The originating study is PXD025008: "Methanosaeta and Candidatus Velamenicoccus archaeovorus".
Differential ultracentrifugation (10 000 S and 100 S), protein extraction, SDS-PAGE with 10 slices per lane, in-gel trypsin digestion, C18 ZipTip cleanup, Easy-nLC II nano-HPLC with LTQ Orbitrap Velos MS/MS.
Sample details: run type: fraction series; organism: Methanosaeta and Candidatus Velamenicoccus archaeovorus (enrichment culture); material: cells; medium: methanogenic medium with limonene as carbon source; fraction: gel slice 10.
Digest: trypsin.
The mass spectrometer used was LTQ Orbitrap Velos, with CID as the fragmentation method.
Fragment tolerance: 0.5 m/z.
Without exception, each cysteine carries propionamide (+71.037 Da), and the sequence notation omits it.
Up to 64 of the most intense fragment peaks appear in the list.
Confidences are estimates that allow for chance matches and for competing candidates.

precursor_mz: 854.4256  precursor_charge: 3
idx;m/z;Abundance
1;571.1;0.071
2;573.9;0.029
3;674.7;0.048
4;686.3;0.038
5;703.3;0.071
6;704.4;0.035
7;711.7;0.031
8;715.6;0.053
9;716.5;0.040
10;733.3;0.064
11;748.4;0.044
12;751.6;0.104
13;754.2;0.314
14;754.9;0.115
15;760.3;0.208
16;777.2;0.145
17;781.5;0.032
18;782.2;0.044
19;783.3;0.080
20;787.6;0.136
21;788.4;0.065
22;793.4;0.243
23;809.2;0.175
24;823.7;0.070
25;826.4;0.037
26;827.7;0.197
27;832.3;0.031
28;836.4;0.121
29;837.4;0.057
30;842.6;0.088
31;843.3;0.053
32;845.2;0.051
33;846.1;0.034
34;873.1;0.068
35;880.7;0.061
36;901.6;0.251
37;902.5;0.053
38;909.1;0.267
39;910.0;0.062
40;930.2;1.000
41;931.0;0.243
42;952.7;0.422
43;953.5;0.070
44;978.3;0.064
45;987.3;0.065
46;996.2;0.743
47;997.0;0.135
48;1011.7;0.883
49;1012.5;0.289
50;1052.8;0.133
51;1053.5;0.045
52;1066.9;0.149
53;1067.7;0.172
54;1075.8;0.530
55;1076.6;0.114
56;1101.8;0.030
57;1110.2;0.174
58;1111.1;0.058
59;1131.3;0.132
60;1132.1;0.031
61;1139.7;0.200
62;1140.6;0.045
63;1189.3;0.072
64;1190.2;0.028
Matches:
#1 LAVQQYGGQDAGQVTVSLQDGDRR (confidence 90%)
Modified residues: none
Formula: C106H173N35O39
Precursor error: -3.1 ppm
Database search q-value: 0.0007
Observed mass: 2560.255 Da
Stretches of unproven order: L1-A2, A11-R24
Identified fragments:
| m/z | ion |
|---|---|
| 930.2 | y18^2 |
| 1011.7 | y19^2 |
| 1075.8 | y20^2 |
| 901.6 | y17^2 |
| 793.4 | y22^3 |
| 760.3 | b7 or y21^3 |
| 1139.7 | y21^2 |
| 809.2 | y15^2 |
| 751.6 | y14^2 |
| 703.3 | b6 |
| 873.1 | y16^2 |
| 686.3 | b6-NH3 |
| 704.4 | b6 iso1 |